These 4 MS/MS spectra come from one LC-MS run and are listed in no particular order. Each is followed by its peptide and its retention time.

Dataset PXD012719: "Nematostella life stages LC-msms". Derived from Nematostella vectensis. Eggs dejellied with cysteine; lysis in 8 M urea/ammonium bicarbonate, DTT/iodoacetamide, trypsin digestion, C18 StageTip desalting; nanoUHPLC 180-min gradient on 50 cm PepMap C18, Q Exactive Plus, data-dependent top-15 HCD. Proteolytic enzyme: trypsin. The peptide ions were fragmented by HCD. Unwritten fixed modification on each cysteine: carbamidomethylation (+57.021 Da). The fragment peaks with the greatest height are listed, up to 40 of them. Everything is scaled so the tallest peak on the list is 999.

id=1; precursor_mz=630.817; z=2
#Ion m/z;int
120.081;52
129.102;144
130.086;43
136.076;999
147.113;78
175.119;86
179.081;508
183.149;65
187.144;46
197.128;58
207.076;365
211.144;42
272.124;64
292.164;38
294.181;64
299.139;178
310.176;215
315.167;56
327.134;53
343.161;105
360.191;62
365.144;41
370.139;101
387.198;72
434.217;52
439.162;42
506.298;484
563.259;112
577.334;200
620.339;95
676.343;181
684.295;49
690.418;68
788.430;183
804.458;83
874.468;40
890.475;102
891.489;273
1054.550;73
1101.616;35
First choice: [+43.0058]-YYSNLAPVYK
Chance of being right: 0.90
Ion assignments: 147.113 = y1 +K, 310.176 = y2 +Y, 506.298 = y4 +PV, 577.334 = y5 +A, 690.418 = y6 +L, 804.458 = y7 +N, 891.489 = y8 +S, 1054.550 = y9 +Y, 207.076 = b1 +[+43.0058]-Y, 370.139 = b2 +Y, 684.295 = b5 +SNL, 129.102 = y1-H2O, 130.086 = y1-NH3, 292.164 = y2-H2O, 874.468 = y8-NH3, 439.162 = b3-H2O, 179.081 = a1, 197.128 = internal PV, 315.167 = internal SNL, 360.191 = internal PVY, 365.144 = internal YSN, 136.076 = immonium Y
Eluted at 101.6 min

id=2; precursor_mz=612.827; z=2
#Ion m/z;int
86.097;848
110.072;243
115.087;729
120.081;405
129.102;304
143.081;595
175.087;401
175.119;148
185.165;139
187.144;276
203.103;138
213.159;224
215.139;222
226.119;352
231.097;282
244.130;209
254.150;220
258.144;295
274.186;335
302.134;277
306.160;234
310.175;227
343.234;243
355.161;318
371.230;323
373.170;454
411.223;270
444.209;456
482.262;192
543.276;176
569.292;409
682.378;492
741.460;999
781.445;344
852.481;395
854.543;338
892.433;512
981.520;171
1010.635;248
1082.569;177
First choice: [+43.0058]-VTEAVLSATYK
Chance of being right: 0.90
Ion assignments: 310.175 = y2 +YK, 411.223 = y3 +T, 482.262 = y4 +A, 569.292 = y5 +S, 682.378 = y6 +L, 781.445 = y7 +V, 852.481 = y8 +A, 981.520 = y9 +E, 1082.569 = y10 +T, 143.081 = b1 +[+43.0058]-V, 244.130 = b2 +T, 373.170 = b3 +E, 444.209 = b4 +A, 543.276 = b5 +V, 129.102 = y1-H2O, 226.119 = b2-H2O, 355.161 = b3-H2O, 115.087 = a1, 185.165 = internal VL-CO, 203.103 = internal TE-CO, 213.159 = internal VL, 231.097 = internal TE, 302.134 = internal TEA, 371.230 = internal AVLS, 86.097 = immonium L/I
Eluted at 109.6 min

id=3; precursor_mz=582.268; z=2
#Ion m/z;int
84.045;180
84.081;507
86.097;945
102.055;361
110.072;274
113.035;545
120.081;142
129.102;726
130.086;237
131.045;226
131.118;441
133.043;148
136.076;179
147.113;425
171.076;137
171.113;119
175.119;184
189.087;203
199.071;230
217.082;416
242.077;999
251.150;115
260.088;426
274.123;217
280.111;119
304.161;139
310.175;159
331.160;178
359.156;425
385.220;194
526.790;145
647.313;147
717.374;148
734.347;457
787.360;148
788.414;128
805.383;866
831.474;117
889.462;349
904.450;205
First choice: [+43.0058]-SEVASFDHTK
Chance of being right: 0.90
Ion assignments: 147.113 = y1 +K, 385.220 = y3 +HT, 647.313 = y5 +FD, 734.347 = y6 +S, 805.383 = y7 +A, 904.450 = y8 +V, 131.045 = b1 +[+43.0058]-S, 260.088 = b2 +E, 359.156 = b3 +V, 129.102 = y1-H2O, 130.086 = y1-NH3, 242.077 = b2-H2O, 331.160 = a3, 171.113 = internal VA, 84.045 = immonium E-H2O, 84.081 = immonium K-NH3, 102.055 = immonium E, 110.072 = immonium H, 120.081 = immonium F
Eluted at 54.8 min

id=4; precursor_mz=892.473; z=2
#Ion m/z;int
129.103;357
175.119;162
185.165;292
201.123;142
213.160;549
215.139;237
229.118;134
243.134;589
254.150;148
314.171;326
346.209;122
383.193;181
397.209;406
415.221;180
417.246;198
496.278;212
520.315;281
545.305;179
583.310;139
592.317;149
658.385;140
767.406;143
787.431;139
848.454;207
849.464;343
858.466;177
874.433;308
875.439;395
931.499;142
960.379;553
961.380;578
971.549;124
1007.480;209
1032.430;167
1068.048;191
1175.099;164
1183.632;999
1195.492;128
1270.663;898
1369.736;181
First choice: LEATVSPDLAELQAAQK
Chance of being right: 0.99
Ion assignments: 346.209 = y3 +AQK, 417.246 = y4 +A, 545.305 = y5 +Q, 658.385 = y6 +L, 787.431 = y7 +E, 858.466 = y8 +A, 971.549 = y9 +L, 1183.632 = y11 +PD, 592.317 = y11^2+, 1270.663 = y12 +S, 1369.736 = y13 +V, 243.134 = b2 +LE, 314.171 = b3 +A, 415.221 = b4 +T, 129.103 = y1-H2O, 397.209 = b4-H2O, 496.278 = b5-H2O, 583.310 = b6-H2O, 215.139 = a2, 201.123 = internal TV, 229.118 = internal DL
Eluted at 89.1 min